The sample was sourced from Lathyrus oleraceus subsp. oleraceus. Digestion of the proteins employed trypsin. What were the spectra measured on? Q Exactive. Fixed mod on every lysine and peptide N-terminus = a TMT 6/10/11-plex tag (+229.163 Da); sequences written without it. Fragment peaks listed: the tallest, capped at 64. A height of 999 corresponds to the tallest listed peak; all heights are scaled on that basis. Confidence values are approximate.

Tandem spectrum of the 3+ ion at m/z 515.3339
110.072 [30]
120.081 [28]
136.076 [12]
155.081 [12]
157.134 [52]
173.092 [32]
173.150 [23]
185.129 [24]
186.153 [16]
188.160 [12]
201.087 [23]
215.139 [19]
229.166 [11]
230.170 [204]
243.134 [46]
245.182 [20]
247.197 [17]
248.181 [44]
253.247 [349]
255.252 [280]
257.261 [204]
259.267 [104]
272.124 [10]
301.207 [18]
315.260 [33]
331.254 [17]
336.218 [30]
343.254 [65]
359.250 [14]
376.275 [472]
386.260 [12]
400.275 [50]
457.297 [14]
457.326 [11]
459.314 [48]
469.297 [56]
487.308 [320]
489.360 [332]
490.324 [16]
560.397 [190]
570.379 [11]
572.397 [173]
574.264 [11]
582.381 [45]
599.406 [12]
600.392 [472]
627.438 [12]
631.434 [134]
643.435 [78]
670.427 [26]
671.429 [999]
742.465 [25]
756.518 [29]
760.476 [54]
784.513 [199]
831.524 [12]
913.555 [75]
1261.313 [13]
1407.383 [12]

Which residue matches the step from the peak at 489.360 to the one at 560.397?
With a residue mass of 71.037, alanine (A) matches the gap of 71.037.

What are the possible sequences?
{"LGSIAIEAALK": "99%"}

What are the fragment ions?
  376.275 y(1)
  489.360 y(2)
  245.182 y(2)++
  560.397 y(3)
  631.434 y(4)
  760.476 y(5)
  343.254 b(1)
  400.275 b(2)
  487.308 b(3)
  600.392 b(4)
  671.429 b(5)
  784.513 b(6)
  913.555 b(7)
  359.250 y(1)-NH3
  742.465 y(5)-H2O
  469.297 b(3)-H2O
  582.381 b(4)-H2O
  315.260 a(1)
  459.314 a(3)
  572.397 a(4)
  643.435 a(5)
  756.518 a(6)
  157.134 internal IA-CO
  173.092 internal EA-CO
  185.129 internal IA
  201.087 internal EA
  215.139 internal IE-CO
  243.134 internal IE
  272.124 internal EAA
  230.170 whole tag